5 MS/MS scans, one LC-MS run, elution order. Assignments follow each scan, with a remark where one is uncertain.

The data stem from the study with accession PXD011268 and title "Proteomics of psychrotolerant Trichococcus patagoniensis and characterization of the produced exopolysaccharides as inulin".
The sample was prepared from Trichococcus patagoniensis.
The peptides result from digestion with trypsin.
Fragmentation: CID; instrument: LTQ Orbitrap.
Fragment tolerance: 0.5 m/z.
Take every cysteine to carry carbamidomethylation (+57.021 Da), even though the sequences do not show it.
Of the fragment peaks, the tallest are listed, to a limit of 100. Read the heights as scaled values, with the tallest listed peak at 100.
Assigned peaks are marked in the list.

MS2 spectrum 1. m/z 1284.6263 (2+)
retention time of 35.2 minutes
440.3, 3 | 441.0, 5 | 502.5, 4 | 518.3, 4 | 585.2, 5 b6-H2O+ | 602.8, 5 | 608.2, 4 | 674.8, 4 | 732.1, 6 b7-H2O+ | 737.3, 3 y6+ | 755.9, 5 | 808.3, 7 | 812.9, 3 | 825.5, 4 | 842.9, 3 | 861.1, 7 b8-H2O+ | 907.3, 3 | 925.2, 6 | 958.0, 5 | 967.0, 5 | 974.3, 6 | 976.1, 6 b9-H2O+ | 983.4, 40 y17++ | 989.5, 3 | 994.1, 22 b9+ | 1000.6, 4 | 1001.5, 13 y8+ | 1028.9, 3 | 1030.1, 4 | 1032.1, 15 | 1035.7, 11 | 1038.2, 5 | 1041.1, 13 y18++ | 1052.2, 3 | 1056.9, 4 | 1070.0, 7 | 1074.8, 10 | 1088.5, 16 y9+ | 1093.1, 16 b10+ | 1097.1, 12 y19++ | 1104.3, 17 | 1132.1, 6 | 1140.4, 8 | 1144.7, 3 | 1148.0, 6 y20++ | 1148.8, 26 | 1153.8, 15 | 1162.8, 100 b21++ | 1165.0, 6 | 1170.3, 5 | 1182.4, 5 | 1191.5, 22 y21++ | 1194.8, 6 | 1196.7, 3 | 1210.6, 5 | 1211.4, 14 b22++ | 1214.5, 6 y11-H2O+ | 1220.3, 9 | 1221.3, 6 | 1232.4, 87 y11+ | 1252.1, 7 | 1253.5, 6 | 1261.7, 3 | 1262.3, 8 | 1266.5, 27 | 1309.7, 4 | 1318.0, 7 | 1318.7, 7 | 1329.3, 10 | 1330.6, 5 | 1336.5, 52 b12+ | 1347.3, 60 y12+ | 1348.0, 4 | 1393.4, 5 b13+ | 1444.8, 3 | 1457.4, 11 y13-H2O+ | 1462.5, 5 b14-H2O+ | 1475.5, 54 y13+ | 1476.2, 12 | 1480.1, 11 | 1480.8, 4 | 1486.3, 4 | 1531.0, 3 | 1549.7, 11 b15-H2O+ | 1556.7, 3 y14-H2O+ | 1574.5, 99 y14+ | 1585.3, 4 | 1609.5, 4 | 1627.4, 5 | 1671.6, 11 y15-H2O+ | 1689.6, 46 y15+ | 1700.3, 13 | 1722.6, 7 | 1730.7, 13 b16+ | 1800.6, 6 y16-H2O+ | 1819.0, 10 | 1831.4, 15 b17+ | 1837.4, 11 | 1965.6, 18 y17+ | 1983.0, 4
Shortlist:
* SVSTIDFEDVKDGSSYTWAVHPK	0.99
Formula: C115H170N28O39; Share of listed intensity explained: 64%; Bonds covered: 17 of 22; Species: Trichococcus patagoniensis; Precursor neutral mass: 2567.238 Da

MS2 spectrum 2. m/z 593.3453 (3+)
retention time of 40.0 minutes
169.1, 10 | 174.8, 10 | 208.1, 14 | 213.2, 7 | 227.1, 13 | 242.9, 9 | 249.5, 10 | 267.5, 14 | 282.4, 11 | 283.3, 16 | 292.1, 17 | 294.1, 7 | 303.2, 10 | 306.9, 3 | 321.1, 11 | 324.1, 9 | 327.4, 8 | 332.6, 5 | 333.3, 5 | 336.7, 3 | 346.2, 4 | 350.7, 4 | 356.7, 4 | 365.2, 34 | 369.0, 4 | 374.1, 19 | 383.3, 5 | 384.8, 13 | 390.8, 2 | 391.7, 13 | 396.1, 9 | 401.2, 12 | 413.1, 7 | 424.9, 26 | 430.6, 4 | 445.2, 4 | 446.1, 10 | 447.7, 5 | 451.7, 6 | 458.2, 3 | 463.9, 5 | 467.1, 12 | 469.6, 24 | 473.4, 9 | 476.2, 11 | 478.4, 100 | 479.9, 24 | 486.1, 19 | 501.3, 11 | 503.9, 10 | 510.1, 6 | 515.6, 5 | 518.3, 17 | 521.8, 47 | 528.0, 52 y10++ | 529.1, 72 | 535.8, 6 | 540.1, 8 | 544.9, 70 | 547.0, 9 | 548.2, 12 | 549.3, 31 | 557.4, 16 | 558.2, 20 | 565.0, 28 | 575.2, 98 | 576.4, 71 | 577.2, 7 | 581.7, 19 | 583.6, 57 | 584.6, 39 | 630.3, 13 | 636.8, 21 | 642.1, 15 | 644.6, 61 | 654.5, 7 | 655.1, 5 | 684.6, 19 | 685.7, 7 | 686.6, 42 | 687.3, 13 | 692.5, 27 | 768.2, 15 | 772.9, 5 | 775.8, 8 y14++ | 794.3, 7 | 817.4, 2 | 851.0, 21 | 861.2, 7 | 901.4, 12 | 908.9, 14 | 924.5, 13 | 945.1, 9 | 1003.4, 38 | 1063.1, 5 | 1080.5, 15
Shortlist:
* IDEIRPLASEVGLLPR	0.85
Formula: C79H136N22O24; Share of listed intensity explained: 4%; Bonds covered: 2 of 15; Species: Trichococcus patagoniensis; Precursor neutral mass: 1777.014 Da

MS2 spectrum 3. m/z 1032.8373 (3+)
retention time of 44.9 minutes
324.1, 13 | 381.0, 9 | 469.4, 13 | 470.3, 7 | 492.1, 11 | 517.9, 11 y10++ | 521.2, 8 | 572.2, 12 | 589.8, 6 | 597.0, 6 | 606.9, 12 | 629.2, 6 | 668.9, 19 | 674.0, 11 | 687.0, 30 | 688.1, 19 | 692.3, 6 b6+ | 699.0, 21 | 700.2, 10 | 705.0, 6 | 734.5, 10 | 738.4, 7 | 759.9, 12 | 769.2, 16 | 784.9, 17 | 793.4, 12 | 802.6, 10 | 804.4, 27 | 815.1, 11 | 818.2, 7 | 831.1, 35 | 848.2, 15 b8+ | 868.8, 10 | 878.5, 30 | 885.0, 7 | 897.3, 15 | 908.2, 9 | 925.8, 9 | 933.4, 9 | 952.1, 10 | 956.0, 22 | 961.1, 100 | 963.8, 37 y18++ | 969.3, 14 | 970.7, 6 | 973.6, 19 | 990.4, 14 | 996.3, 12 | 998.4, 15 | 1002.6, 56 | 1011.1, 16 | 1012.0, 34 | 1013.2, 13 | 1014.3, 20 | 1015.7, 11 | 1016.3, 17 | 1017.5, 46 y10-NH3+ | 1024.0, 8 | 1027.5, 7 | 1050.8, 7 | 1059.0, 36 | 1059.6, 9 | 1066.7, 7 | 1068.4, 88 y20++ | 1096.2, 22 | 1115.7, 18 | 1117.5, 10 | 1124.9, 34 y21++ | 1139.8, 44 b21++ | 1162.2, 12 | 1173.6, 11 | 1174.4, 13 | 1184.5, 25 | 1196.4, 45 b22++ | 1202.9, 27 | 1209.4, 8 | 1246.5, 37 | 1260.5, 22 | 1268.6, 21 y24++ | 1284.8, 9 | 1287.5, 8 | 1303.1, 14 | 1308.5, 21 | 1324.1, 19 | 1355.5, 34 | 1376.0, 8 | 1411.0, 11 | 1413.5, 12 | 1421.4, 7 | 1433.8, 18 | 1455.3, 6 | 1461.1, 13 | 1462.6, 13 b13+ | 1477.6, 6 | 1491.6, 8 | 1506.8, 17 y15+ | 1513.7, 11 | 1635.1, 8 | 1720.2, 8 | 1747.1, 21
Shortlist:
* SNLVM(+15.99)MGVLPLQYQTGQDAESLGLDGSEK	0.70
* SNLVMM(+15.99)GVLPLQYQTGQDAESLGLDGSEK	0.15
Species: Trichococcus patagoniensis; Precursor neutral mass: 3095.490 Da

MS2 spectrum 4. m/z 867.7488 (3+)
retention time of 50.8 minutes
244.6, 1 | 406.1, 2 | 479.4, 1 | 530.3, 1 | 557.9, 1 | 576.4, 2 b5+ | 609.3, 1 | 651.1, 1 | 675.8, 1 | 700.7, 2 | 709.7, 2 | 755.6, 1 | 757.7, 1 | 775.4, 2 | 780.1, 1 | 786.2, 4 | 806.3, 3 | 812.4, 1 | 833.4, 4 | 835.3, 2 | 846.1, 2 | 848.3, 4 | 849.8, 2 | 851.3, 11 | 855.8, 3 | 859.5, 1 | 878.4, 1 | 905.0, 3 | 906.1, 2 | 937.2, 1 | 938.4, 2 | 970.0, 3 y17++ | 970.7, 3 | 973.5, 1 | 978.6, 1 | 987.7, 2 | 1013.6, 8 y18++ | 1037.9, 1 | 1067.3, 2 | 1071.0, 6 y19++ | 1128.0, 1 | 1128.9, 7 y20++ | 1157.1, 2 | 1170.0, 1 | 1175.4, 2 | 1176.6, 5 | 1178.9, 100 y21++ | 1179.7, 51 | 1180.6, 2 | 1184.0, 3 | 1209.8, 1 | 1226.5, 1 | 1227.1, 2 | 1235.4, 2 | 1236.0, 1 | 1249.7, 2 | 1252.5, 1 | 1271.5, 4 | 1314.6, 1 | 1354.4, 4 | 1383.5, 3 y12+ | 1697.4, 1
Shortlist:
* MITDDSEIVTIIFGEDSDEKESK	0.90
Formula: C110H177N25O45S; Share of listed intensity explained: 44%; Bonds covered: 6 of 22; Species: Trichococcus patagoniensis; Precursor neutral mass: 2600.225 Da

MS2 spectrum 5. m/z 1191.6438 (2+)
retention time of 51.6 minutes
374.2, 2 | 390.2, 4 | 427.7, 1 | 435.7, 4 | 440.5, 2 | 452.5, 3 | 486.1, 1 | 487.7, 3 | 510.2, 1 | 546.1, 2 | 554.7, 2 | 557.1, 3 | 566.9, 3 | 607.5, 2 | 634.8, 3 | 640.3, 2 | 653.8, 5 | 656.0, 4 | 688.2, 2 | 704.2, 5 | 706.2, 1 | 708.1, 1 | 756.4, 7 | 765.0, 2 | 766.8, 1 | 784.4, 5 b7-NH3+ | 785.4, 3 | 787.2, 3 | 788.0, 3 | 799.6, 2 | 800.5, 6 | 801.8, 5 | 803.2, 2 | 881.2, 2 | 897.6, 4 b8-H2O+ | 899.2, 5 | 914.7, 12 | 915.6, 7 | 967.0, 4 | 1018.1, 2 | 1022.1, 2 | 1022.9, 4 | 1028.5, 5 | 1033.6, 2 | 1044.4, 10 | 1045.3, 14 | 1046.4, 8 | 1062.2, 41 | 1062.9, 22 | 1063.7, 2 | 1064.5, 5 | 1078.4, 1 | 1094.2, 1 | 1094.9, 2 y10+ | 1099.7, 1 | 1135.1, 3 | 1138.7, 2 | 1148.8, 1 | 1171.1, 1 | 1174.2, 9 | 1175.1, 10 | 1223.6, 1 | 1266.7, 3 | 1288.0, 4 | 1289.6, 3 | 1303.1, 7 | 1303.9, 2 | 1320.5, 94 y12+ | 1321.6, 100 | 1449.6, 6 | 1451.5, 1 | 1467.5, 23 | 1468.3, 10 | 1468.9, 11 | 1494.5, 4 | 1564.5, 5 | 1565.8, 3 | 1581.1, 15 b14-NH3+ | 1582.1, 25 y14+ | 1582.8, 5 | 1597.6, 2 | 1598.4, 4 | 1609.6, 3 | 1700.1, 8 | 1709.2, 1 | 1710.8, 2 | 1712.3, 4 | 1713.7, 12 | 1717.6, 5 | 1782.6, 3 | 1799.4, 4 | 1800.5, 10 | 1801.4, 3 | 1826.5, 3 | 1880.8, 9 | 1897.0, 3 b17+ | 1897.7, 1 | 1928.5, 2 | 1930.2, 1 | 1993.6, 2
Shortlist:
* QVILESMNFPEPVIEVAIEPK	0.99
Formula: C109H176N24O33S; Share of listed intensity explained: 22%; Bonds covered: 4 of 20; Species: Trichococcus patagoniensis; Precursor neutral mass: 2381.273 Da